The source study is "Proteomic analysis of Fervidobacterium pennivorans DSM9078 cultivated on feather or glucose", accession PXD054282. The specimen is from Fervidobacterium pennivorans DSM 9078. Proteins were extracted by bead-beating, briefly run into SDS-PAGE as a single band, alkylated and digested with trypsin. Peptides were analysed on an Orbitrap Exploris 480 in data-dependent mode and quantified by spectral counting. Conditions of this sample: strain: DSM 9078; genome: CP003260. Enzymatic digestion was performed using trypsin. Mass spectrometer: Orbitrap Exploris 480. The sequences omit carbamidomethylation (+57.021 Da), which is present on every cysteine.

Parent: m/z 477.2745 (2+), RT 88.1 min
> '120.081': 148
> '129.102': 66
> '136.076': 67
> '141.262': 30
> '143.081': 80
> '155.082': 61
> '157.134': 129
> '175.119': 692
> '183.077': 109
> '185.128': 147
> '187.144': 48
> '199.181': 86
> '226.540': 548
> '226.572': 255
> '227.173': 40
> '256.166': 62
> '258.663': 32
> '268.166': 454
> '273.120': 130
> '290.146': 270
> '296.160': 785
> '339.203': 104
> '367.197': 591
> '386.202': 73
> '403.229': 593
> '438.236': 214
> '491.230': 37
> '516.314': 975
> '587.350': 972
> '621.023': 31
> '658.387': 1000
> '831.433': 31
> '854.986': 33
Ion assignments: 175.119 y1 +R, 290.146 y2 +D, 403.229 y3 +I, 516.314 y4 +L, 258.663 y4^2, 587.350 y5 +A, 658.387 y6 +A, 183.077 b2 +[Gln->pyro-Glu]-QA, 296.160 b3 +I, 367.197 b4 +A, 438.236 b5 +A, 273.120 y2-NH3, 386.202 y3-NH3, 155.082 a2, 268.166 a3, 339.203 a4, 143.081 AA internal, 157.134 AI-CO internal, 185.128 AI internal, 199.181 LI-CO internal, 227.173 LI internal, 256.166 AIA internal
Ranked matches:
#1 [Gln->pyro-Glu]-QAIAALIDR | weak, 50%
#2 [Gln->pyro-Glu]-QALAALIDR | weak, 50%
The sequence fits with Ile and with Leu.
Precursor neutral mass: 952.534 Da